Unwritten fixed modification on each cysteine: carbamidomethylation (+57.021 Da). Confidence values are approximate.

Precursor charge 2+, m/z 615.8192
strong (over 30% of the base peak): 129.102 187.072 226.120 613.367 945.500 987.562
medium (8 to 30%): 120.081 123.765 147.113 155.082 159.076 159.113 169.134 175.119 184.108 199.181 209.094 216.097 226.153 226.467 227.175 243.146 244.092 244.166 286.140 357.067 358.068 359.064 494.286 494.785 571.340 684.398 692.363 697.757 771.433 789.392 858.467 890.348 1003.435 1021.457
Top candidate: DAVSSSAPELVR, firm, 99%
Elemental formula: C51H87N15O20
Explained intensity: 31%
Backbone bonds with an ion: 7 of 11
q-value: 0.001
Measured neutral mass: 1229.624 Da
Peak annotations: 159.08 -> a2 | 175.12 -> y1 | 187.07 -> b2 | 286.14 -> b3 | 613.37 -> y5 | 684.40 -> y6 | 771.43 -> y7 | 858.47 -> y8 | 945.50 -> y9

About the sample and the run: Recorded for this sample: organism: Mycobacterium smegmatis; material: cell lysate immunoprecipitate; treatment: anti-FLAG pull-down; time: 12 h growth. For digestion, trypsin was used. Acquisition details: instrument orbitrap, fragmentation HCD.